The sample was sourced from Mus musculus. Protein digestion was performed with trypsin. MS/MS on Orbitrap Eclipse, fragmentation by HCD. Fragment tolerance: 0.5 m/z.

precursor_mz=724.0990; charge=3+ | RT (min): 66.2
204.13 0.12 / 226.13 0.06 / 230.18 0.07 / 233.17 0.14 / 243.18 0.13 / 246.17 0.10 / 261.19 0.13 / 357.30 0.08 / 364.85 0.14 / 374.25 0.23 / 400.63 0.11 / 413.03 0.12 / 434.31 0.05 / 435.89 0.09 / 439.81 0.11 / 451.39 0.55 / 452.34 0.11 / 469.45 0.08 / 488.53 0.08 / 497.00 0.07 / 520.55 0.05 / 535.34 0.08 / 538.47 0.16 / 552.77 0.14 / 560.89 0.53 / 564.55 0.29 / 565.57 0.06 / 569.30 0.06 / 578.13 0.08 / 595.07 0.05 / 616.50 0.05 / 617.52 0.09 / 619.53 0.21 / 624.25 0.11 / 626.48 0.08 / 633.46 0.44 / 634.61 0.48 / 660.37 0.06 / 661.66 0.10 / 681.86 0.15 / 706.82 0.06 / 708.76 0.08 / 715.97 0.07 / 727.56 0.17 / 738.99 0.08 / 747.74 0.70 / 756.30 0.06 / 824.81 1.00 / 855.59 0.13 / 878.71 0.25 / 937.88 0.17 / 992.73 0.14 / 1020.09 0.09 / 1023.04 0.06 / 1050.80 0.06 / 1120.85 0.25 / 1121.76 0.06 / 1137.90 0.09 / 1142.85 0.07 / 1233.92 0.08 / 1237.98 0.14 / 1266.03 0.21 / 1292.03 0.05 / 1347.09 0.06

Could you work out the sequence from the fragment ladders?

At charge 3+, a precursor m/z of 724.0990 gives a neutral mass of 2169.275 Da.

y ions read from the C-terminal end; the starting point is water plus a proton (19.018):
y1 451.39: +432.37 = K(+304.21)
y2 564.55: +113.16 = L/I
y3 727.56: +163.01 = Y
y4 824.81: +97.25 = P
y5 937.88: +113.07 = L/I
y6 1050.80: +112.92 = L/I
From the final y ion to the full peptide (MH+): 1119.48 = an unassigned stretch

b-ion series, N-terminus onward, starting at 1.007 (a proton):
b1 434.31: +433.30 = E with the terminal +304.21
b2 535.34: +101.03 = T
b3 634.61: +99.27 = V
b4 747.74: +113.13 = L/I
b5 878.71: +130.97 = M
b6 992.73: +114.02 = N
b7 1120.85: +128.12 = Q
b8 1233.92: +113.07 = L/I
b9 1347.09: +113.17 = L/I

The spectrum is assigned to [TMTpro]-ETVIMNQILPYIK[TMTpro], calculated mass 2169.273 Da. Telling L from I takes more than these masses.

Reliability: very strong, 99%
Identified fragments: [(451.39, "y1"), (564.55, "y2"), (727.56, "y3"), (824.81, "y4"), (413.03, "y4 2+"), (937.88, "y5"), (469.45, "y5 2+"), (1050.80, "y6"), (434.31, "b1"), (535.34, "b2"), (634.61, "b3"), (747.74, "b4"), (878.71, "b5"), (992.73, "b6"), (497.00, "b6 2+"), (1120.85, "b7"), (560.89, "b7 2+"), (1233.92, "b8"), (617.52, "b8 2+"), (1347.09, "b9"), (616.50, "b3-H2O"), (452.34, "y1 M+1"), (565.57, "y2 M+1"), (1121.76, "b7 M+1")]